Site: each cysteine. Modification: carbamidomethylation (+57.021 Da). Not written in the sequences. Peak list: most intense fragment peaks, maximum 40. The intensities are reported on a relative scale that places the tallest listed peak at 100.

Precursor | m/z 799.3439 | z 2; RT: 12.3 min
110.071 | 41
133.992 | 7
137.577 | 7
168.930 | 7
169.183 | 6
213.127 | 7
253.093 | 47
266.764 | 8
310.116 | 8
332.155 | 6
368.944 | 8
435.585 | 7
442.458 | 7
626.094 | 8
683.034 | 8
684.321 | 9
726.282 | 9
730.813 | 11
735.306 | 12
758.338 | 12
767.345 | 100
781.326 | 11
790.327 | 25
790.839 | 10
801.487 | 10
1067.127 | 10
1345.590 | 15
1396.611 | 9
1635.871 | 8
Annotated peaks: prec-CH4SO²⁺ at 767.345, b2 at 253.093, immonium H at 110.071, y12 at 1345.590, y13²⁺ at 730.813, y13-CH4SO at 1396.611, b3 at 310.116
Plausible peptides:
* HDGSSGTKEEFM[Oxidation]EK (90%)
PTMs: oxidation on M12 | Share of listed intensity explained: 53% | Cleavages seen: 3 of 13 | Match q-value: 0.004 | From protein: 4-hydroxy-3-methylbut-2-enyl diphosphate reductase (AXG93_4874s1370, A0A176WHG2) | Residues: 290-303

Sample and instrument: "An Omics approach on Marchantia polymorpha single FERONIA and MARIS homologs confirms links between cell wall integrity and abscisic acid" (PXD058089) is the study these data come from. Sample from Marchantia polymorpha. The sample: run type: fraction series; material: thallus with rhizoids; pooled conditions: Tak-1, Tak-2, Mpfer-1, Mpmri-1; extract: strong cation exchange fractionation; fraction: SCX fraction 8. The digesting enzyme was trypsin. The measurements used Q Exactive Plus as the mass spectrometer and HCD for fragmentation.